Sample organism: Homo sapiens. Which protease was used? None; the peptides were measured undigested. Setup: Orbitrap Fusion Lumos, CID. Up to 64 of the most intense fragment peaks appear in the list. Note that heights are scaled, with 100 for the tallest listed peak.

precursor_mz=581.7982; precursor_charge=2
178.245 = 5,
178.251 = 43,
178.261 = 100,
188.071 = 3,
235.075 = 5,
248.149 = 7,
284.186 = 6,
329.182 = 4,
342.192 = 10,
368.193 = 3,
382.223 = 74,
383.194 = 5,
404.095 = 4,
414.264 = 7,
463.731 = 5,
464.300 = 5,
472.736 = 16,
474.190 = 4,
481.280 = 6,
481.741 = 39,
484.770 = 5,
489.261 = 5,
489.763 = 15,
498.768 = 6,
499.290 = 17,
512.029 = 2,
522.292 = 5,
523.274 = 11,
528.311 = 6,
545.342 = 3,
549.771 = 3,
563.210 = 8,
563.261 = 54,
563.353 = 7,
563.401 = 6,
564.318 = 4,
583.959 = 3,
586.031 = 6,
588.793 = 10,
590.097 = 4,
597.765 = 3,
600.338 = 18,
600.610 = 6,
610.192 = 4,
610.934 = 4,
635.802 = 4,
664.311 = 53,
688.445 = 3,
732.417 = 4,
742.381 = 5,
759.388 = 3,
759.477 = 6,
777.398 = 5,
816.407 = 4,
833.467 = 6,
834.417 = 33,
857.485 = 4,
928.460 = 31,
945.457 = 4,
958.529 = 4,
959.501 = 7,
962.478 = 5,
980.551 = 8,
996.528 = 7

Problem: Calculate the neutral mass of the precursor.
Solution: It comes to 1161.582 Da, via (m/z − 1.00728) × 2.

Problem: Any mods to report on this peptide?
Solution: Negative.

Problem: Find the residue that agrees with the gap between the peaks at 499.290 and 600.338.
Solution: The gap amounts to 101.048; the matching residue is threonine (T) at residue mass 101.048.

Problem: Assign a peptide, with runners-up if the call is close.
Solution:
  SLQGLTPFHY [very strong]

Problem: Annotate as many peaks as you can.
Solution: 563.261 is y4, 664.311 is y5, 777.398 is y6, 834.417 is y7, 962.478 is y8, 481.741 is y8^2, 329.182 is b3, 499.290 is b5, 600.338 is b6, 759.388 is y6-H2O, 816.407 is y7-H2O, 945.457 is y8-NH3, 472.736 is y8-H2O^2, 368.193 is b4-H2O, 481.280 is b5-H2O

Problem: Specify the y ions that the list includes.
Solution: y4, y5, y6, y7 and y8.

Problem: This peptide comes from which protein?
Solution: tRNA endonuclease ANKZF1 (ANKZF1, Q9H8Y5), residues 694 to 703.

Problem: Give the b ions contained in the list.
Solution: b3, b5 and b6.